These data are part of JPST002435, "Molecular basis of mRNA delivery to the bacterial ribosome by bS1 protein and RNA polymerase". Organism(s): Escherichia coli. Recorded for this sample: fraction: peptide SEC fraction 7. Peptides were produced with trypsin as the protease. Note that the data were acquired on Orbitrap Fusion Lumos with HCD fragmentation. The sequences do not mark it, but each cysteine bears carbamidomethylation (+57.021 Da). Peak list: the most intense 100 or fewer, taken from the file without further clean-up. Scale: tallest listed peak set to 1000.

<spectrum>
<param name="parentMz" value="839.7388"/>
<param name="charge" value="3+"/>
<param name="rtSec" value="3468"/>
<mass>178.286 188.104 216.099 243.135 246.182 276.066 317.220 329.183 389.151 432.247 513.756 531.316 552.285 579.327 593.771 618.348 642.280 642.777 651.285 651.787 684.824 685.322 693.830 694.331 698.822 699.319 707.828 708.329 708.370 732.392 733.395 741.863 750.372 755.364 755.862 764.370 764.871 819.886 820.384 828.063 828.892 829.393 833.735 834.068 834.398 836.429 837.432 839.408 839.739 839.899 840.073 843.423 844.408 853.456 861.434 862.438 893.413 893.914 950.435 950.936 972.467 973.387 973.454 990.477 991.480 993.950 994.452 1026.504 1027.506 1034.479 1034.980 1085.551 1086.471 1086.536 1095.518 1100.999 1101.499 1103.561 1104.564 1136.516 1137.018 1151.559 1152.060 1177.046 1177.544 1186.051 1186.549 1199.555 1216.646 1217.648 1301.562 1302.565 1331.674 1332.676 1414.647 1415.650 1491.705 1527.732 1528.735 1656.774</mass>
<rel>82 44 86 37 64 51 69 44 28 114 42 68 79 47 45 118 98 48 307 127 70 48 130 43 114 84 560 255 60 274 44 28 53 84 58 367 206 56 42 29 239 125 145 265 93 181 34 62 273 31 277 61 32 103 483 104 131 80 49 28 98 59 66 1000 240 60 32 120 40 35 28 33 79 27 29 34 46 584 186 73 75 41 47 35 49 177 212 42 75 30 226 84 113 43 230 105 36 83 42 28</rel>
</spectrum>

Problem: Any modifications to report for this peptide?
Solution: Yes, it is modified: oxidation to kynurenine on W8.

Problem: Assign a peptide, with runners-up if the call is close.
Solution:
1) NTLLHEQW[+3.9949]CDLLEENSVDAVK | high, 90%

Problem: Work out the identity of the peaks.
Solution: 188.10: a2, 216.10: b2, 243.14: int LE, 246.18: y2, 276.07: int CD, 317.22: y3, 329.18: b3, 389.15: int CDL, 432.25: y4, 513.76: b8^2+, 531.32: y5, 552.29: y10^2+, 579.33: b5, 593.77: b9^2+, 618.35: y6, 642.28: b10-H2O^2+, 642.78: b10-H2O^2+ 13C, 651.29: b10^2+, 651.79: b10^2+ 13C, 698.82: b11-H2O^2+, 699.32: b11-H2O^2+ 13C, 707.83: b11^2+, 708.33: b11^2+ 13C, 708.37: b6, 732.39: y7, 733.40: y7 13C, 755.36: b12-H2O^2+, 755.86: b12-H2O^2+ 13C, 764.37: b12^2+, 764.87: b12^2+ 13C, 819.89: b13-H2O^2+, 820.38: b13-H2O^2+ 13C, 828.89: b13^2+, 829.39: b13^2+ 13C, 833.74: precursor-H2O^3+, 834.07: precursor-NH3^3+, 834.40: precursor-NH3^3+ 13C, 836.43: b7, 837.43: b7 13C, 839.74: precursor^3+, 840.07: precursor^3+ 13C, 843.42: y8-H2O, 844.41: y8-NH3, 861.43: y8, 862.44: y8 13C, 893.41: b14^2+, 893.91: b14^2+ 13C, 950.44: b15^2+, 950.94: b15^2+ 13C, 972.47: y9-H2O, 973.45: y9-NH3, 990.48: y9, 991.48: y9 13C, 993.95: b16^2+, 994.45: b16^2+ 13C, 1026.50: b8, 1027.51: b8 13C, 1034.48: b17-H2O^2+, 1034.98: b17-H2O^2+ 13C, 1085.55: y10-H2O, 1086.54: y10-NH3, 1101.00: b18^2+, 1101.50: b18^2+ 13C, 1103.56: y10, 1104.56: y10 13C, 1136.52: b19^2+, 1137.02: b19^2+ 13C, 1151.56: y19^2+, 1152.06: y19^2+ 13C, 1177.05: b20-H2O^2+, 1177.54: b20-H2O^2+ 13C, 1186.05: b20^2+, 1186.55: b20^2+ 13C, 1216.65: y11, 1217.65: y11 13C, 1301.56: b10, 1302.57: b10 13C, 1331.67: y12, 1332.68: y12 13C, 1414.65: b11, 1415.65: b11 13C, 1491.71: y13, 1527.73: b12, 1528.74: b12 13C, 1656.77: b13